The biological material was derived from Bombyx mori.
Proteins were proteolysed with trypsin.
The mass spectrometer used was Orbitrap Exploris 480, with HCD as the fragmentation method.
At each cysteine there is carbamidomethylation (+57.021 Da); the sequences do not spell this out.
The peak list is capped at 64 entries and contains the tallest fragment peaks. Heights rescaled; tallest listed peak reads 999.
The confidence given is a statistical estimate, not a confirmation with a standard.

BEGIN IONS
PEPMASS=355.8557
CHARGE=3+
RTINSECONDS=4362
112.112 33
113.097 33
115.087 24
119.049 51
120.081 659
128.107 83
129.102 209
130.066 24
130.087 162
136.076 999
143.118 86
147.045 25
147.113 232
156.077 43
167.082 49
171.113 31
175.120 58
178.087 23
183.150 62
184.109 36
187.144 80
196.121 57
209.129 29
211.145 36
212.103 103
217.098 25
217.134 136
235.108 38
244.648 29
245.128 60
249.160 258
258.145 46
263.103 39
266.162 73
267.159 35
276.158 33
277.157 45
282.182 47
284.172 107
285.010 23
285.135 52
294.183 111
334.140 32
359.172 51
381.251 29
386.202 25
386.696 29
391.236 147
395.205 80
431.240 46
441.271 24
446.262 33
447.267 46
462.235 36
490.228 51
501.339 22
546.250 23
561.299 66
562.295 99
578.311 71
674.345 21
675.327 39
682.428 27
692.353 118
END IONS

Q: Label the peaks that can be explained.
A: 120.081 F immonium; 129.102 y1-H2O; 130.087 y1-NH3; 136.076 Y immonium; 147.113 y1; 183.150 int LP-CO; 184.109 int PN-CO; 211.145 int LP; 212.103 int PN; 249.160 a2; 266.162 y2-H2O; 277.157 b2; 284.172 y2; 285.135 int FH; 359.172 int PNF; 386.696 y6-NH3++; 395.205 y6++; 431.240 y3; 546.250 int NFFH; 578.311 y4; 675.327 y5-NH3; 692.353 y5

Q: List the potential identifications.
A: YLPNFFHK (99%)

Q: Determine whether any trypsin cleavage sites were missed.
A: No site was missed.

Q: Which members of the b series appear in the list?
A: b2.

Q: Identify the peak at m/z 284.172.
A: Ion: y2. m/z: 284.172. Corresponds to the last 2 residues (HK), charge 1+.